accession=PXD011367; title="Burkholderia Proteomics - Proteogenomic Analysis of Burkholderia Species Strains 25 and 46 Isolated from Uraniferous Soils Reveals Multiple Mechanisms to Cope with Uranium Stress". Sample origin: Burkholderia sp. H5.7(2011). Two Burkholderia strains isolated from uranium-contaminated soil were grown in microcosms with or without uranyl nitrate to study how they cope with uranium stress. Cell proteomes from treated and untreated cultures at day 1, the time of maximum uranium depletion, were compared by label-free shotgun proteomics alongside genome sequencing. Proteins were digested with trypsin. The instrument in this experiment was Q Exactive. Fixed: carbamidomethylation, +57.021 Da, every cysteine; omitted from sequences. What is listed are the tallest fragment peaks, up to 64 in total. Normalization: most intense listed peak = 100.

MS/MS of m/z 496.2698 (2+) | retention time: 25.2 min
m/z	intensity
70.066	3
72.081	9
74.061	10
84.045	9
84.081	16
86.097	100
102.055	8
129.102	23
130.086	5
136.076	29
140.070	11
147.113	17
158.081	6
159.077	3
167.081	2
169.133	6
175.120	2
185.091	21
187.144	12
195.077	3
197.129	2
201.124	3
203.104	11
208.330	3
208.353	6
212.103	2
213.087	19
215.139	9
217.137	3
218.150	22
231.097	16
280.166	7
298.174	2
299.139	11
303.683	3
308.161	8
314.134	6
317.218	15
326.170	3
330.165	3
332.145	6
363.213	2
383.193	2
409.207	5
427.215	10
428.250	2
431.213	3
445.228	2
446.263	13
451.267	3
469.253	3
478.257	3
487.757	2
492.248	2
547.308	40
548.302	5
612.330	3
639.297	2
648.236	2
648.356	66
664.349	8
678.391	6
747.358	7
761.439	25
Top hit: ETLTTEVAK (99%)
Monoisotopic mass: 990.5233 Da | Share of listed intensity explained: 72% | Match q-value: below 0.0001
Annotated peaks:
70.066	3	?
72.081	9	Imm-V
74.061	10	Imm-T
84.045	9	Imm-E-H2O
84.081	16	Imm-K-NH3
86.097	100	Imm-L/I
102.055	8	a1
129.102	23	y1-H2O
130.086	5	y1-NH3
136.076	29	?
140.070	11	?
147.113	17	y1
158.081	6	?
159.077	3	?
167.081	2	?
169.133	6	?
175.120	2	?
185.091	21	?
187.144	12	int TL-CO
195.077	3	?
197.129	2	int TL-H2O
201.124	3	y2-NH3
203.104	11	a2
208.330	3	?
208.353	6	?
212.103	2	?
213.087	19	b2-H2O
215.139	9	int TL
217.137	3	?
218.150	22	y2
231.097	16	b2
280.166	7	?
298.174	2	?
299.139	11	?
303.683	3	?
308.161	8	?
314.134	6	int TTE-H2O
317.218	15	y3
326.170	3	b3-H2O
330.165	3	int TEV
332.145	6	int TTE
363.213	2	?
383.193	2	?
409.207	5	?
427.215	10	b4-H2O
428.250	2	y4-H2O
431.213	3	int TTEV
445.228	2	b4
446.263	13	y4
451.267	3	?
469.253	3	?
478.257	3	?
487.757	2	precursor-NH3++
492.248	2	?
547.308	40	y5
548.302	5	?
612.330	3	?
639.297	2	?
648.236	2	?
648.356	66	y6
664.349	8	?
678.391	6	?
747.358	7	?
761.439	25	y7